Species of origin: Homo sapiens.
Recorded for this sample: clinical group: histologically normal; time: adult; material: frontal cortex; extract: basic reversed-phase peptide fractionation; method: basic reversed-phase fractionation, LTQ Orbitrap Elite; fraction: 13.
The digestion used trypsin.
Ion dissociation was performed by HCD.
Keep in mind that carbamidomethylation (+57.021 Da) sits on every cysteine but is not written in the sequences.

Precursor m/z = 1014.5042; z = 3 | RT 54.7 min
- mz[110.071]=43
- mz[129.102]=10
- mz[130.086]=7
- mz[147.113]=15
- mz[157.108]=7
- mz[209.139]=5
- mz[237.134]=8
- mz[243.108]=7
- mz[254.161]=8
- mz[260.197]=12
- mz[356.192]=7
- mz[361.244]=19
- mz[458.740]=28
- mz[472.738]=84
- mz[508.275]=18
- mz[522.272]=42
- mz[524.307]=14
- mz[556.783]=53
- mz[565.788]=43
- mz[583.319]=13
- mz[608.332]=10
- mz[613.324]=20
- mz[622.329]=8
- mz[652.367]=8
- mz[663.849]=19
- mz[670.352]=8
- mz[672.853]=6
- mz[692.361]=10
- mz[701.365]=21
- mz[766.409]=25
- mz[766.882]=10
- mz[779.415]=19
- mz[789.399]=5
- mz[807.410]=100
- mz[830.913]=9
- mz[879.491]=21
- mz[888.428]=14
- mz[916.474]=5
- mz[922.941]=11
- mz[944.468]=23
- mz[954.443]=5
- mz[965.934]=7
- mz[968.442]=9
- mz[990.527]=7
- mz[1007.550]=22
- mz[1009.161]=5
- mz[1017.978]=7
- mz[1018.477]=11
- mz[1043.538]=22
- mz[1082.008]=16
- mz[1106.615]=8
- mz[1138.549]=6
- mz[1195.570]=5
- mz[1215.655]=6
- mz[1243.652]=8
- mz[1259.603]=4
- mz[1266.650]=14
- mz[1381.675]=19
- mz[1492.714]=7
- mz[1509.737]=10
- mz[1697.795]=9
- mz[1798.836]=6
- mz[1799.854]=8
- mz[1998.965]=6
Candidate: RPTVESHHVSITGMQDCVQLNQYTLK
Posterior probability: 99%
PTMs: only the fixed ones
Chemical formula: C129H209N39O42S2
Calculated mass: 3040.4859 Da
Order taken from the database: R1-P2, T3-E5
Peak labels: 147.113 = y1; 260.197 = y2; 361.244 = y3; 524.307 = y4; 652.367 = y5; 766.409 = y6; 879.491 = y7; 1007.550 = y8; 1106.615 = y9; 1266.650 = y10; 1381.675 = y11; 1509.737 = y12; 1697.795 = y14; 1798.836 = y15; 1998.965 = y17; 254.161 = b2; 583.319 = b5; 670.352 = b6; 807.410 = b7; 944.468 = b8; 472.738 = b8 2+; 1043.538 = b9; 522.272 = b9 2+; 565.788 = b10 2+; 1243.652 = b11; 622.329 = b11 2+; 672.853 = b12 2+; 701.365 = b13 2+; 766.882 = b14 2+; 830.913 = b15 2+; 888.428 = b16 2+; 968.442 = b17 2+; 1017.978 = b18 2+; 1082.008 = b19 2+; 1138.549 = b20 2+; 1195.570 = b21 2+; 1259.603 = b22 2+; 129.102 = y1-H2O; 130.086 = y1-NH3; 990.527 = y8-NH3; 1492.714 = y12-NH3; 237.134 = b2-NH3; 789.399 = b7-H2O; 556.783 = b10-H2O 2+; 613.324 = b11-H2O 2+; 663.849 = b12-H2O 2+; 692.361 = b13-H2O 2+; 779.415 = a7; 916.474 = a8; 1215.655 = a11; 243.108 = NQ internal; 356.192 = QLN internal; 110.071 = imm H; 1018.477 = b18 2+ 13C; 1799.854 = y15 13C